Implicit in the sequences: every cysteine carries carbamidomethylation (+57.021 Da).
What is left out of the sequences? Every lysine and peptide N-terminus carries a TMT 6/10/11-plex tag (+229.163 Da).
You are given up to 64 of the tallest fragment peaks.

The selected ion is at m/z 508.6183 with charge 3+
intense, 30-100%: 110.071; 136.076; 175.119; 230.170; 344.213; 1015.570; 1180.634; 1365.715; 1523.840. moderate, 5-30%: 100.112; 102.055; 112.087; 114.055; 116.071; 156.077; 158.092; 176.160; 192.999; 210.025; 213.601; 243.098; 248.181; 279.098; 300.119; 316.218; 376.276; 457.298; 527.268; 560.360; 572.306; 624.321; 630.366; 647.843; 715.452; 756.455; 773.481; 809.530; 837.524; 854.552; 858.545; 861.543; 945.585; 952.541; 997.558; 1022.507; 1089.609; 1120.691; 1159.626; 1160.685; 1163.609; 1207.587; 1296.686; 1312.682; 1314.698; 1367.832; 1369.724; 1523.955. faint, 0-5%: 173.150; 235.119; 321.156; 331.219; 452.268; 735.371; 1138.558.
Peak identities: 102.06 (E immonium), 112.09 (R-NH3 immonium), 136.08 (Y immonium), 158.09 (y1-NH3), 175.12 (y1), 230.17 (intact tag), 316.22 (a1), 344.21 (b1), 572.31 (b3), 735.37 (b4), 952.54 (y5), 1163.61 (y7-NH3), 1180.63 (y7), 1523.84 (p)
Possible sequences:
1. NPMYQKER, good
PTMs: only the fixed ones | Formula: C61[13C]8H112N16[15N]2O18S | Calculated monoisotopic mass: 1522.8332 Da | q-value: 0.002 | Protein match: Splicing factor, proline- and glutamine-rich (SFPQ, P23246) | Location: 467-474 | Taxon: Homo sapiens | Precursor neutral mass: 1522.833 Da | Order taken from the database: P2-M3, Q5-E7

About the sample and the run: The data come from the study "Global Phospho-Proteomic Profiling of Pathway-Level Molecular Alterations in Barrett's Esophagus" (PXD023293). Sample species: Homo sapiens. Sample conditions: material: esophageal biopsy; multiplexed: Barrett's esophagus, paired adjacent normal and non-Barrett's control biopsies. Proteins were proteolysed with trypsin. Spectra from Q Exactive HF-X. These are deconvoluted peaks, so an ion of higher charge, the precursor included, can appear at its 1+ m/z.